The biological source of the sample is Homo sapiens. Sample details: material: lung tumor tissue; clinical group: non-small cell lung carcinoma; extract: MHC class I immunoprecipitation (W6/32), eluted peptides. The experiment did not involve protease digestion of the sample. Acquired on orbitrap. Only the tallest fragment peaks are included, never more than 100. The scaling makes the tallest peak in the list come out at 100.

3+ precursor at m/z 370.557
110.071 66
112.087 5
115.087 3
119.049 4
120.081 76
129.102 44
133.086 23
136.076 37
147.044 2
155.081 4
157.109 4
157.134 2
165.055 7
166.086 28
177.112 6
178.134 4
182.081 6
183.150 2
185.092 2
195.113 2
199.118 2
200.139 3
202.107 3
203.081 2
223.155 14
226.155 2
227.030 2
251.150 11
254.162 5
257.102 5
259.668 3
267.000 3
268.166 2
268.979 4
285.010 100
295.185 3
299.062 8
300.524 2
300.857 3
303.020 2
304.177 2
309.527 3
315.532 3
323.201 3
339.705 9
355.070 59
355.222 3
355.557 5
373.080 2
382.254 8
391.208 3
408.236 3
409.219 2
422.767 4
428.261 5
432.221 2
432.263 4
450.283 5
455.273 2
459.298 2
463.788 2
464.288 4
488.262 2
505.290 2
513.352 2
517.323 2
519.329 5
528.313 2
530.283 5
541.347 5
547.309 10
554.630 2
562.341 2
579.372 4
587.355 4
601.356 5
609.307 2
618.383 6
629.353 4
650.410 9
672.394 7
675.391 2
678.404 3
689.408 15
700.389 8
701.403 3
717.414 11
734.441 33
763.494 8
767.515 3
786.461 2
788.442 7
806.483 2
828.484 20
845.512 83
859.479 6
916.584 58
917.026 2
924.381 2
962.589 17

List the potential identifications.
RSFRVAKVF
Posterior probability: 99%

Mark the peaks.
y1 +F (166.09), y4 +AKV (464.29), b3 +RSF (391.21), b4 +R (547.31), b6 +VA (717.41), b7 +K (845.51), b4-NH3 (530.28), b5-NH3 (629.35), b6-NH3 (700.39), b7-NH3 (828.48), b8-H2O²⁺ (463.79), imm. R-NH3 (112.09), imm. F (120.08)

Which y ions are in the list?
y1 and y4.